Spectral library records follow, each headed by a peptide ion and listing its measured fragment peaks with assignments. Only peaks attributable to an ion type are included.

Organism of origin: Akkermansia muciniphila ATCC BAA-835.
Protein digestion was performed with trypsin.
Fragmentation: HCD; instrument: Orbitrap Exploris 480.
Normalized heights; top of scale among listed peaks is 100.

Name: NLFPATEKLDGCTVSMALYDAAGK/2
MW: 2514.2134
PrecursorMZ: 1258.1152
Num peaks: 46
120.08 39 Imm-F
129.10 12 y1-H2O
147.11 6 y1
169.10 6 int(PA)
186.12 6 y2-H2O
200.14 38 a2
204.13 20 y2
228.13 55 b2
270.15 9 int(PAT)
275.17 29 y3
316.17 6 int(FPA)
346.21 39 y4
375.20 61 b3
399.19 17 int(PATE)
461.23 32 y5
472.26 5 b4
527.28 26 int(PATEK)
624.30 35 y6
640.36 9 int(PATEKL)
737.38 22 y7
745.37 6 b14++
773.38 8 b7
779.88 7 b15-H2O++
808.42 21 y8
889.92 7 b17++
939.45 9 y9
986.98 6 y19++
1014.56 15 b9
1026.49 28 y10
1062.02 12 y21-H2O++
1062.50 16 y21-NH3++
1071.02 100 y21++
1125.55 7 y11
1129.58 21 b10
1144.56 32 y22++
1145.05 54 y22++ isotope
1226.60 10 y12
1249.10 12 parent-H2O++
1249.61 39 parent-NH3++
1329.63 6 y13
1386.64 32 y14
1489.73 5 b14
1501.67 24 y15
1614.76 19 y16
1742.84 8 y17
2141.04 10 y21
Probability: 0.99

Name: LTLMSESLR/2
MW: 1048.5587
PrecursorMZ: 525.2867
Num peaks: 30
104.05 2 Imm-M
175.12 9 y1
187.14 42 a2
197.13 18 b2-H2O
201.12 3 int(SL)
215.14 29 b2
217.14 11 int(LM-CO)
245.13 4 int(LM)
271.18 1 y2-NH3
288.20 1 y2
310.21 24 b3-H2O
328.22 3 b3
352.67 1 y6-H2O++
358.21 2 y3-NH3
361.68 1 y6++
375.24 10 y3
409.22 2 y7-H2O++
504.28 10 y4
516.28 2 parent-H2O++
573.30 2 y5-H2O
574.28 2 y5-NH3
591.31 77 y5
704.34 4 y6-H2O
705.33 2 y6-NH3
722.35 89 y6
817.42 3 y7-H2O
818.40 2 y7-NH3
835.43 100 y7
918.47 3 y8-H2O
936.48 37 y8
Probability: 0.99